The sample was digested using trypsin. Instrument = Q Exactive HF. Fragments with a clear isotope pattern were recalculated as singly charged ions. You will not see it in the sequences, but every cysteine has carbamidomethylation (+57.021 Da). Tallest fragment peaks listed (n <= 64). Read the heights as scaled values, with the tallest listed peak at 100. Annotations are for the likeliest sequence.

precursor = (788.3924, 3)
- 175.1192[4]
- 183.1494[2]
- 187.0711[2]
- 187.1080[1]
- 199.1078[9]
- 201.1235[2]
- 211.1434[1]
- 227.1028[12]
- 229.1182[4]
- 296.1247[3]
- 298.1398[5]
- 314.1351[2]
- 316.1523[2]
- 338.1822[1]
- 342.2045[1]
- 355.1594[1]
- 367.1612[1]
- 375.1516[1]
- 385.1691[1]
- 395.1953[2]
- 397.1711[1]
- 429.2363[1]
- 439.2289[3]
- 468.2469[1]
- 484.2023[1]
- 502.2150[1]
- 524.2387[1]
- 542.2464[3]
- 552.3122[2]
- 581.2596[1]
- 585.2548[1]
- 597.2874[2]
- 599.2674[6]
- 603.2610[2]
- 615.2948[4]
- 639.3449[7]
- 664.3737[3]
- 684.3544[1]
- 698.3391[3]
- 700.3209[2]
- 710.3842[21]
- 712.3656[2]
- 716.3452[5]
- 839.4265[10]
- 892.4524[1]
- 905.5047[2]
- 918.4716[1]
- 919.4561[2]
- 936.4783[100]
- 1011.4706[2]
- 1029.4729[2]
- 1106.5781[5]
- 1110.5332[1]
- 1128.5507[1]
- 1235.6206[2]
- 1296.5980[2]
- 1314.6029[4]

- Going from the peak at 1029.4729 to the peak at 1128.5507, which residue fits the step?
  Delta = 99.0778; match: valine (V) (residue mass 99.0684).

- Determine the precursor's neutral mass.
  (m/z − 1.00728) × 3 = 2362.155 Da.

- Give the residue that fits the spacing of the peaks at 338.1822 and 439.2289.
  The difference is 101.0467, which corresponds to threonine (T), residue mass 101.0477.

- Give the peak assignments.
  175.1192: y1, 183.1494: internal IP-CO, 187.0711: internal GE, 187.1080: internal SV, 199.1078: internal TP, 201.1235: a2, 211.1434: internal IP, 227.1028: internal PE, 229.1182: b2, 296.1247: internal PES-H2O, 298.1398: internal PEA, 314.1351: internal PES, 316.1523: internal DLS, 338.1822: y2, 342.2045: b3, 375.1516: internal SGET, 385.1691: internal GETP, 429.2363: b4, 439.2289: y3, 468.2469: b5-H2O, 542.2464: internal PESVE, 552.3122: y4, 597.2874: b6-H2O, 599.2674: internal PESVEG, 615.2948: b6, 639.3449: y5, 698.3391: b7-H2O, 710.3842: y6, 716.3452: b7, 839.4265: y7, 918.4716: y8-H2O, 919.4561: y8-NH3, 936.4783: y8, 1029.4729: b10, 1106.5781: y10, 1110.5332: b11-H2O, 1128.5507: b11, 1235.6206: y11, 1296.5980: b13-H2O, 1314.6029: b13

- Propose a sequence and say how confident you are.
  LDLSGETPESVEGIPEASITYR - 99%

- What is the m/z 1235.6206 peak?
  The identity of the m/z 1235.6206 peak is y11: the last 11 residues (EGIPEASITYR), charge 1+.

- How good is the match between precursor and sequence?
  m/z calculated: 788.3919. Resulting error: +0.6 ppm.

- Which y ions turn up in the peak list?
  y1, y2, y3, y4, y5, y6, y7, y8, y10 and y11.

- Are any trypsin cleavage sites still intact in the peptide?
  Count: 0.